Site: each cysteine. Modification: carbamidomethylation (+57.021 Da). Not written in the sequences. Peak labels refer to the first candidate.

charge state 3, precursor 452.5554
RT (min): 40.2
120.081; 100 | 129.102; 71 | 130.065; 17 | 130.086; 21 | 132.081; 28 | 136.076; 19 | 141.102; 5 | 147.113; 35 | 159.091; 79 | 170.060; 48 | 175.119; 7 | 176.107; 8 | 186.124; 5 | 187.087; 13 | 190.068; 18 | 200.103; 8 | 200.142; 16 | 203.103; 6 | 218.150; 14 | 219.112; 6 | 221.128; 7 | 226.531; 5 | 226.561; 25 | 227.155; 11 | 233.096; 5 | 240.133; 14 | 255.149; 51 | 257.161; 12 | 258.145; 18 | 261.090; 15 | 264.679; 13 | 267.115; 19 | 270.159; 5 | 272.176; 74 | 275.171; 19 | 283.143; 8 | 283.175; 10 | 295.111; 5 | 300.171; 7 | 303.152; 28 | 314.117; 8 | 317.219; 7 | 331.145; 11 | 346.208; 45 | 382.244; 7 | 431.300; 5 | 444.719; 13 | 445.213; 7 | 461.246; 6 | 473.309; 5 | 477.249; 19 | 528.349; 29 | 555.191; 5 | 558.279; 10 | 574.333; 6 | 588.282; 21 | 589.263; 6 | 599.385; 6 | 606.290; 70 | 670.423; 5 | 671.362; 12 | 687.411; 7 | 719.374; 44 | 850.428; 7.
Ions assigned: 147.113: y1 +K; 431.300: y4 +GKV; 528.349: y5 +P; 264.679: y5++; 599.385: y6 +A; 670.423: y7 +A; 295.111: b2 +MY; 555.191: b4 +ME; 129.102: y1-H2O; 130.086: y1-NH3; 267.115: a2; 136.076: imm. Y
Suggested sequence: MYMEMAAPGKVK
Probability correct: 90%
Modifications: none
Chemical formula: C59H98N14O16S3
Intensity explained: 19%
Bond coverage: 7 of 11
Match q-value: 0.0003
Probable second peptide in the scan: WIEMAQK/2 at m/z 453.23, with 275.171: y2; 300.171: b2; 346.208: y3; 477.249: y4; 606.290: y5; 719.374: y6

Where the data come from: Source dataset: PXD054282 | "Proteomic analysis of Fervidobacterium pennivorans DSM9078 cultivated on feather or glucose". The specimen is from Fervidobacterium pennivorans DSM 9078. Experimental condition: strain: DSM 9078; genome: CP003260. The digesting enzyme was trypsin. Instrument for these spectra: Orbitrap Exploris 480.